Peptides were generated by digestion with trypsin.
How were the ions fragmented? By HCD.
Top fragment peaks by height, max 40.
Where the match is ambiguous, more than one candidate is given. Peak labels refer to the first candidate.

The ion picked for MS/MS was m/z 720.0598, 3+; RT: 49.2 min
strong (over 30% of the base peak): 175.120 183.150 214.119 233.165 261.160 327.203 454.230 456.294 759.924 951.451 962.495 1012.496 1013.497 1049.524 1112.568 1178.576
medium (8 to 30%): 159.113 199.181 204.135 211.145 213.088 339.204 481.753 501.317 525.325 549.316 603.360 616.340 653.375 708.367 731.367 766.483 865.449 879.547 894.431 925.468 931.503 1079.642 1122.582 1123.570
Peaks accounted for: 653.38 y5 | 879.55 y7 | 759.92 y13 2+ | 159.11 a2
Candidates:
* VSPLQDPSQQAQLLQHLQK: 0.60
* none of these: 0.40
Neutral mass: 2157.158 Da